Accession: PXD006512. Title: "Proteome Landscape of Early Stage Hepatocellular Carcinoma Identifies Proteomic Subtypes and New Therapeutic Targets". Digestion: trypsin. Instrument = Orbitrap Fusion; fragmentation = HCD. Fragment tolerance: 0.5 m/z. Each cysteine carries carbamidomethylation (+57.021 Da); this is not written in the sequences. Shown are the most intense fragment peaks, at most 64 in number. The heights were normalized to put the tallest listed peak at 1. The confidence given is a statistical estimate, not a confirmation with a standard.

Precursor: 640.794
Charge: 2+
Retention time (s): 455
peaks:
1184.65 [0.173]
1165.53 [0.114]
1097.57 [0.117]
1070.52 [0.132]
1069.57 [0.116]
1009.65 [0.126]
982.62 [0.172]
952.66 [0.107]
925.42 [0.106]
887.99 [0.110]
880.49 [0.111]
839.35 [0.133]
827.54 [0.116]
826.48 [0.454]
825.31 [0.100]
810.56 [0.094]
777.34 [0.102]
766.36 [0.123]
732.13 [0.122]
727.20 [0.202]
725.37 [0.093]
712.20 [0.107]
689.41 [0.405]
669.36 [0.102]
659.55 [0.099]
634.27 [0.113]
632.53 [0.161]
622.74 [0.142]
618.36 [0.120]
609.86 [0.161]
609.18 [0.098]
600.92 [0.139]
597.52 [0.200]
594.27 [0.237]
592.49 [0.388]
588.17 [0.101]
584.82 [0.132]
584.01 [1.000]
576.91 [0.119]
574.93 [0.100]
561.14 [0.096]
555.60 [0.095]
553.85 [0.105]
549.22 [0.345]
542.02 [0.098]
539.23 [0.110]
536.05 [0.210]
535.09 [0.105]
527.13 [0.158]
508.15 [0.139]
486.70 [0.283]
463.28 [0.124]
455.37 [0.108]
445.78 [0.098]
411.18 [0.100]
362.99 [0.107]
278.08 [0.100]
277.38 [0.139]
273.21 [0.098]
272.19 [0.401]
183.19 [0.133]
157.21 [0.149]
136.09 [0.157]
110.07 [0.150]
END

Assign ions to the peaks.
272.19 → y2 +PR
689.41 → y5 +CQE
826.48 → y6 +H
925.42 → y7 +V
463.28 → y7++
982.62 → y8 +G
549.22 → y10++ +GG
455.37 → b6
880.49 → b9 +HCQ
1009.65 → b10 +E
157.21 → a2 or y1-H2O
592.49 → b7 or y11++
110.07 → Imm-H
827.54 → y6 13C

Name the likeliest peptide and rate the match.
PSGGGVHCQEPR 0.99

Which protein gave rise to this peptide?
OTU domain-containing protein 7B (OTUD7B, Q6GQQ9), residues 701 to 712.

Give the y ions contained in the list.
y2, y5, y6, y7, y8 and y10.

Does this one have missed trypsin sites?
The peptide contains none.